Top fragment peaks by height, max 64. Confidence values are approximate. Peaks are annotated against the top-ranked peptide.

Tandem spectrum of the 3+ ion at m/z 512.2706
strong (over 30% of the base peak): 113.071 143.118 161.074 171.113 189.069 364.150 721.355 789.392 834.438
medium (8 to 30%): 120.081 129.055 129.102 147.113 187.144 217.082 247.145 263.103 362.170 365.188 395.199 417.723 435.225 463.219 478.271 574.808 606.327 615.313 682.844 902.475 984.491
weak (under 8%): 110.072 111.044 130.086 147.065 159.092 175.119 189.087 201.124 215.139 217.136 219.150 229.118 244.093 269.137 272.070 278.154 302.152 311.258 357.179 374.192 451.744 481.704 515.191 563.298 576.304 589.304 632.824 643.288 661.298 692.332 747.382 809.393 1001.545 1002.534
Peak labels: y6 at 789.392, a2 at 143.118, internal-TDF at 364.150, b2 at 171.113, internal-VTDF at 463.219, y7 at 902.475, F immonium at 120.081, y6++ at 395.199, y1 at 147.113, internal-DFV at 362.170, y1-H2O at 129.102, y11++ at 682.844, b6-H2O at 615.313, y9++ at 574.808, y8 at 1001.545, internal-PEC[Carbamidomethyl]QK at 643.288, y7++ at 451.744, y4 at 563.298, y1-NH3 at 130.086, internal-PEC[Carbamidomethyl]Q at 515.191
Ranked matches:
  AVTDFVIPEC[Carbamidomethyl]QKK (99%)
Modifications: carbamidomethylation on C10
Calculated monoisotopic mass: 1533.7861 Da
Mass error: +2.5 ppm
Bond coverage: 7 of 12
Protein's organism: Homo sapiens
Another precursor seems to contribute: GMIDQISMK/2 at m/z 511.75, with b2 at 189.069, y2 at 278.154, b3 at 302.152, y3 at 365.188, y4 at 478.271, y5 at 606.327, y6 at 721.355, y7 at 834.438

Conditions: Source organism: Homo sapiens. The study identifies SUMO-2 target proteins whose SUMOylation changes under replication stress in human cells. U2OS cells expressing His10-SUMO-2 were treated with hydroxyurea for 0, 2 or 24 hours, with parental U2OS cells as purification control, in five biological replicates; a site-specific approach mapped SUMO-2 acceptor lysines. Sample conditions: strain: U2OS; treatment: hydroxyurea; time: 24 h; extract: His10-SUMO-2 conjugate purification (denaturing). Peptides were produced with trypsin as the protease. Fragmentation used: HCD.